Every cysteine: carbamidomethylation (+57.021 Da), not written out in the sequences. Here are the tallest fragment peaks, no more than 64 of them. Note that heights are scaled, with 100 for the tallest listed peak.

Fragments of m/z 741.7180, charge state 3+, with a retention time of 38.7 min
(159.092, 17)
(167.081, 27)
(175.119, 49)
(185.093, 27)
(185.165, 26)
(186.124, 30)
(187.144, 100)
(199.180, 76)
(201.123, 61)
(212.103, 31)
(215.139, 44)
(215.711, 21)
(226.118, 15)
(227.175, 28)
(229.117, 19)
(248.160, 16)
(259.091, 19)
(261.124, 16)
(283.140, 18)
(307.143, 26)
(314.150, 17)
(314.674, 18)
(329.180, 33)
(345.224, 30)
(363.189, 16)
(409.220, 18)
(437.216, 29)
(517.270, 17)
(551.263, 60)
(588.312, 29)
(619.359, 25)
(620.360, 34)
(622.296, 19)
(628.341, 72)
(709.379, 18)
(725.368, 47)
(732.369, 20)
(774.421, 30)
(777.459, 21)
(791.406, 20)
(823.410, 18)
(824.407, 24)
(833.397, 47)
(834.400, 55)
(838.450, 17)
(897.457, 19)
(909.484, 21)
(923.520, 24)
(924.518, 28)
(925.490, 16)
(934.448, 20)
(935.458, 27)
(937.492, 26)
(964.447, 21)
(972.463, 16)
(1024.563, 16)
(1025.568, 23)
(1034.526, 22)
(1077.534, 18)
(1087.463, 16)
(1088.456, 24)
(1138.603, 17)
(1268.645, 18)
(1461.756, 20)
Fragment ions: y1 +R 175.12 | y3 +LG 345.22 | y5 +GD 517.27 | y6 +A 588.31 | y7 +H 725.37 | y7^2 363.19 | y8 +I 838.45 | y9 +A 909.48 | y11 +TQ 1138.60 | b4 437.22 | b8 972.46 | a4 409.22
Match: DALHPYFQLTQAIHAGDLGR (prob. 99%)
Modified residues: none; Molecular formula: C100H151N29O29; Intensity explained: 17%; Bonds covered: 10 of 19; Protein's organism: Echinococcus multilocularis
Probably mixed in: SPSLWEEEEVVTPNAPFCK, 3+, precursor 740.35. Ions: b2 185.09 | y2 307.14 | y4 551.26 | y7 833.40 | y8 934.45 | b9 1087.46

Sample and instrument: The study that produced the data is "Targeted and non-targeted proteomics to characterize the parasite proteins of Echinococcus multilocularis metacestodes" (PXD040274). The sample was sourced from Echinococcus multilocularis. Conditions of this sample: material: metacestode vesicle tissue; method: nanoLC C18, Q Exactive, data-dependent label-free. For digestion, trypsin was used. Precursor fragmentation: HCD.